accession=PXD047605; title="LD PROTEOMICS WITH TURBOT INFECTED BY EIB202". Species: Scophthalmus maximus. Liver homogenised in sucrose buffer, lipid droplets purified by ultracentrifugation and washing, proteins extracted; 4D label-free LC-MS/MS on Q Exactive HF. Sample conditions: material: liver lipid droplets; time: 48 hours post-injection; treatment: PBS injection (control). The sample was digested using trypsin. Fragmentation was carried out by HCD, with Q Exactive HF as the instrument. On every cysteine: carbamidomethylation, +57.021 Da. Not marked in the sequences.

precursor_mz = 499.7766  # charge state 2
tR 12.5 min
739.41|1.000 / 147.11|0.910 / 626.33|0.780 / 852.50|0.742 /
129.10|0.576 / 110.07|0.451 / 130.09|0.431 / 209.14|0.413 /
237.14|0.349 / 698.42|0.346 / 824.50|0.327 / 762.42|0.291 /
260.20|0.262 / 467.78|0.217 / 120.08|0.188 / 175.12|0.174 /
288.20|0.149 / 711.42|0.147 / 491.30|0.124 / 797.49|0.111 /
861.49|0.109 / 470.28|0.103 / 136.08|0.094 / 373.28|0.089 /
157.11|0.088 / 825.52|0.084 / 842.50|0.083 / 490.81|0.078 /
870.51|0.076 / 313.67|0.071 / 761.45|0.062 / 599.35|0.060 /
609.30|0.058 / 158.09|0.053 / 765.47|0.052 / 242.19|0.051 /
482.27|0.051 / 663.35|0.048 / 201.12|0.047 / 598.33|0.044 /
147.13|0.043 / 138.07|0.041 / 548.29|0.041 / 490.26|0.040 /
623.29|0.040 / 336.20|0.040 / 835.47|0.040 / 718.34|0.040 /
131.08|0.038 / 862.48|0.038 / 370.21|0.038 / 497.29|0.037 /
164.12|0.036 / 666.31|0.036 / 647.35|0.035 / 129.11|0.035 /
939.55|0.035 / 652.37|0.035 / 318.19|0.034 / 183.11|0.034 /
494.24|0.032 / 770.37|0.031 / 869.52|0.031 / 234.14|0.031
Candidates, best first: {"HVVM(ox)VEIR": "99%"}
Modified residues: oxidation on M4
Chemical formula: C43H75N13O12S
Monoisotopic mass: 997.5379 Da
Precursor error: +0.8 ppm
Explained intensity: 29%
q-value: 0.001
Measured neutral mass: 997.539 Da
What each peak is:
imm(H)	110.07
imm(R)	129.11
y(1)-H2O	157.11
y(1)-NH3	158.09
y(1)	175.12
a(2)	209.14
b(2)	237.14
y(2)	288.20
b(3)-H2O	318.19
b(3)	336.20
precursor-CH4SO++	467.78
y(5)-CH4SO	599.35
b(6)-CH4SO	647.35
y(5)	663.35
y(6)-CH4SO	698.42
y(6)	762.42
y(7)-CH4SO	797.49
y(7)	861.49